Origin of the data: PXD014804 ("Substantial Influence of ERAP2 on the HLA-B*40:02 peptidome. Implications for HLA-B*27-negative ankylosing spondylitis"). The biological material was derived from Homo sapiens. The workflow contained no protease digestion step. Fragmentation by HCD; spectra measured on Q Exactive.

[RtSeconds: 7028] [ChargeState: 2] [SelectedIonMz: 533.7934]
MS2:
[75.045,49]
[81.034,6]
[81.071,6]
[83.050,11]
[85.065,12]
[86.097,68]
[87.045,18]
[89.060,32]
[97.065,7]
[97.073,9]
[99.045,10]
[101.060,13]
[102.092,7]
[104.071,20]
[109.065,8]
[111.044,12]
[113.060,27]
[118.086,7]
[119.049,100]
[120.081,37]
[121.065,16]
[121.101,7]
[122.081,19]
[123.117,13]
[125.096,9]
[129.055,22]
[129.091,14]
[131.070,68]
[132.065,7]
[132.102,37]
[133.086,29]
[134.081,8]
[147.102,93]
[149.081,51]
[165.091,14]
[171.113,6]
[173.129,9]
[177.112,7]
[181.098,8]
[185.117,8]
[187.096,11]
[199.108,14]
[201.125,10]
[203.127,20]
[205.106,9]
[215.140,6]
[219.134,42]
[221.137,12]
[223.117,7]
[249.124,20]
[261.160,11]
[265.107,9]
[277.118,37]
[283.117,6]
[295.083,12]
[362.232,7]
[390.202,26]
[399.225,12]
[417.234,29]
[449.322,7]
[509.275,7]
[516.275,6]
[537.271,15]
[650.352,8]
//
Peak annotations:
132.102 y1
219.134 y2
417.234 y4
277.118 b2
390.202 b3
537.271 b4
650.352 b5
201.125 y2-18
399.225 y4-18
249.124 a2
509.275 a4
86.097 Imm-L/I
120.081 Imm-F
Candidate: FEIFLPTSL, probability 99%
Modifications: none; Formula: C53H79N9O14; Monoisotopic mass: 1065.5746 Da; Species: Homo sapiens